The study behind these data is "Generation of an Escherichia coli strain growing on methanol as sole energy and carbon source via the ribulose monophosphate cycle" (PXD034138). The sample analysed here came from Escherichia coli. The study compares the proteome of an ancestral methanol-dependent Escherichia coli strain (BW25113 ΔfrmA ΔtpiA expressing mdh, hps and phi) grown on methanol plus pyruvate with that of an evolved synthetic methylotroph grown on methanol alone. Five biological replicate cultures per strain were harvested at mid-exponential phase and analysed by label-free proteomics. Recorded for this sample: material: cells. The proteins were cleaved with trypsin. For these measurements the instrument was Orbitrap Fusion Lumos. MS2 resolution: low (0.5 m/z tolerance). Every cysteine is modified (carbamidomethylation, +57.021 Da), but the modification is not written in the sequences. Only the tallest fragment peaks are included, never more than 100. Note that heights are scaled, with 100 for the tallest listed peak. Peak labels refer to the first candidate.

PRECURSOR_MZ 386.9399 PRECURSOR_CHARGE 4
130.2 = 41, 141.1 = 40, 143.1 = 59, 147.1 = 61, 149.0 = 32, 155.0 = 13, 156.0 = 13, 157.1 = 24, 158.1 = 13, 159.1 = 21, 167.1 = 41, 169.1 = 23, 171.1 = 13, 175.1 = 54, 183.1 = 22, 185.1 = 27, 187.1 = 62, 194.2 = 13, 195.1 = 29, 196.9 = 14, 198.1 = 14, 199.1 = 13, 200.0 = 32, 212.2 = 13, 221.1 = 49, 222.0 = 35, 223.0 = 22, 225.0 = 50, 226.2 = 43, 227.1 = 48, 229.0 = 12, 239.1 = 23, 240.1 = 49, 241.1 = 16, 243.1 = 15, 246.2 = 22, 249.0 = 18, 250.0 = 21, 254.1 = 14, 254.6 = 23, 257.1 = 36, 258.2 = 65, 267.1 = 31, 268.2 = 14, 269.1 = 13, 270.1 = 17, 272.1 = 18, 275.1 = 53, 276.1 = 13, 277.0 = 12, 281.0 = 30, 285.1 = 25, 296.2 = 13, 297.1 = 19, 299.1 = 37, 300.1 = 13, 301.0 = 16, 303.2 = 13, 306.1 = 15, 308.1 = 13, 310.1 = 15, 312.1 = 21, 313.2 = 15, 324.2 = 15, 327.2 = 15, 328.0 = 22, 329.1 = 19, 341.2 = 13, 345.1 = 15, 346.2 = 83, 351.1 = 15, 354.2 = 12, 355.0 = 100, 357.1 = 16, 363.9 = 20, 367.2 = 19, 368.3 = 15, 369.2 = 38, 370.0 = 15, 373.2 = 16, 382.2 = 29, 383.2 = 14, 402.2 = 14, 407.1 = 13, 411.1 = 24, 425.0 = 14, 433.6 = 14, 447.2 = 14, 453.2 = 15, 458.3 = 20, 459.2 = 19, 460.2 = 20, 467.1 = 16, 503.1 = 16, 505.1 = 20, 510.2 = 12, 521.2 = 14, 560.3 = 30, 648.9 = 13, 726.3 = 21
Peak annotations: 147.1 (y1), 275.1 (y2), 346.2 (y3), 560.3 (y5), 402.2 (y7(2+)), 447.2 (b4), 257.1 (y2-H2O), 175.1 (a2)
Possible sequences:
* MADEHGTDKTIAQK 99%
Mods: none | Chemical formula: C63H105N19O24S | Error: +0.3 ppm | Backbone bonds with an ion: 6 of 13 | Precursor neutral mass: 1543.730 Da